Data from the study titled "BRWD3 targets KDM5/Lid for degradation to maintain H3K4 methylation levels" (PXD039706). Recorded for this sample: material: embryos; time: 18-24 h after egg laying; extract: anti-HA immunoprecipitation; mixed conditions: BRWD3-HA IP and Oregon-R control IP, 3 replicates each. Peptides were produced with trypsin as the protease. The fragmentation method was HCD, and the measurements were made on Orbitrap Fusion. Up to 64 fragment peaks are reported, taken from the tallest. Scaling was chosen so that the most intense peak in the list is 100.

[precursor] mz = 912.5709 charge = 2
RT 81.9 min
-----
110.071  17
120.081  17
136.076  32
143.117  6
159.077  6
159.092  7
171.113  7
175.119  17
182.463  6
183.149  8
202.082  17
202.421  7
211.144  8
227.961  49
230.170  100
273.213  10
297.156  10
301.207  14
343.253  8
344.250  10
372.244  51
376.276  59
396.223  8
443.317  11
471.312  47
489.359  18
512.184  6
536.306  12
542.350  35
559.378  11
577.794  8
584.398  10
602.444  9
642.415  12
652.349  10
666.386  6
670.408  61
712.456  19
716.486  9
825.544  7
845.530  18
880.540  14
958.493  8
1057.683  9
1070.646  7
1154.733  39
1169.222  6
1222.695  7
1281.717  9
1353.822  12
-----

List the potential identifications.
[TMT6plex]-AAVAQPLVENLLK[TMT6plex]
Conf.: firm, 99%

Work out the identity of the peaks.
230.170 is cleaved tag; 670.408 is b5+; 376.276 is y1+; 372.244 is b2+; 471.312 is b3+; 1154.733 is y8+; 542.350 is b4+; 845.530 is y5+; 489.359 is y2+; 880.540 is b7+; 301.207 is b1+; 1353.822 is y10+; 642.415 is a5+; 443.317 is a3+; 273.213 is a1+; 344.250 is a2+; 297.156 is int(AQP); 602.444 is y3+; 716.486 is y4+; 1057.683 is y7+; 183.149 is int(PL-CO); 211.144 is int(PL); 396.223 is int(VAQP); 1222.695 is b10+; 171.113 is int(AV); 666.386 is int(PLVENL); 143.117 is int(AV-CO)

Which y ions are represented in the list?
y1, y2, y3, y4, y5, y7, y8 and y10.

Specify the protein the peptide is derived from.
Kinesin-like protein (pav, Q8SXT9), residues 104 to 116.